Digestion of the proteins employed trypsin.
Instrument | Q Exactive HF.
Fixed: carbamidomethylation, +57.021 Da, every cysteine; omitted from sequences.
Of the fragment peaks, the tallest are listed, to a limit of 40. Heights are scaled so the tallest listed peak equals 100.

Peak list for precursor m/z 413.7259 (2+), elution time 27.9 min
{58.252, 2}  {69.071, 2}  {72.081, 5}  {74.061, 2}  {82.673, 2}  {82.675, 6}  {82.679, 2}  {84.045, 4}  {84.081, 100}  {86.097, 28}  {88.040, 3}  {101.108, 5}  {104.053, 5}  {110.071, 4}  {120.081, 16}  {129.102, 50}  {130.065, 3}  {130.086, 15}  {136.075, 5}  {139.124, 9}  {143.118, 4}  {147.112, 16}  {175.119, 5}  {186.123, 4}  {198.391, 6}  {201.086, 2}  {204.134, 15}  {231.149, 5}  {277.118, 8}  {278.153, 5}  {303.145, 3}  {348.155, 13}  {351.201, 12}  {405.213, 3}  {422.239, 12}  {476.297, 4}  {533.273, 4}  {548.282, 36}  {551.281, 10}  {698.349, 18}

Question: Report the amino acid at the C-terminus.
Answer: K (lysine).

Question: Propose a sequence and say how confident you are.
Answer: KFEAFGK
ID confidence: 0.99

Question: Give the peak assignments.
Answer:
  84.045 imm E-H2O
  84.081 imm K-NH3
  101.108 a1+
  120.081 imm F
  129.102 y1-H2O+
  130.086 y1-NH3+
  147.112 y1+
  186.123 y2-H2O+
  204.134 y2+
  348.155 internal-FEA
  351.201 y3+
  405.213 b3+
  422.239 y4+
  533.273 y5-H2O+
  551.281 y5+
  698.349 y6+

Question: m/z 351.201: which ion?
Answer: m/z 351.201 represents y3+, namely the last 3 residues (FGK), charge 1+.

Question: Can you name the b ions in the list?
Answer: b3.